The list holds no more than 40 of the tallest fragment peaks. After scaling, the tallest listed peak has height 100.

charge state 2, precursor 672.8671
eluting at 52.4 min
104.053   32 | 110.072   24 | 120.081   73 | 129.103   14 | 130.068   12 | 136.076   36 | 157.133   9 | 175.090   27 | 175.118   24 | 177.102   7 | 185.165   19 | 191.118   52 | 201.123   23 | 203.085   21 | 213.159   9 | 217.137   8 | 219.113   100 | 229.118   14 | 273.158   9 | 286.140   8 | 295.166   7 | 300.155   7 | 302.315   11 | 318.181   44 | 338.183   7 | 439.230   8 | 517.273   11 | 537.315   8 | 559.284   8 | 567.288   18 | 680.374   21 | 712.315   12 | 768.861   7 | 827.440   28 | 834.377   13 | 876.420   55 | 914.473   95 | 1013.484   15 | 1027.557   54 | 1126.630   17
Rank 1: AFVISFLQTYR
Reliability: confident, 99%
Modifications: none
Precursor error: -3.1 ppm
Intensity explained: 65%
Bond coverage: 9 of 10
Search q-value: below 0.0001
Organism: Giardia duodenalis
Measured neutral mass: 1343.720 Da
Order not shown by the fragments: A1-F2
Ions assigned: {"imm. F": 120.081, "imm. Y": 136.076, "y1": 175.118, "int. VI-CO": 185.165, "a2": 191.118, "int. IS": 201.123, "int. VI": 213.159, "b2": 219.113, "b3": 318.181, "y2": 338.183, "y3": 439.230, "y4": 567.288, "y5": 680.374, "y6": 827.440, "y7": 914.473, "y8": 1027.557, "y9": 1126.630}

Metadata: The sample analysed here came from Giardia duodenalis assemblage B. Peptides were generated by digestion with trypsin. The spectra come from Q Exactive HF, and fragmentation was by HCD.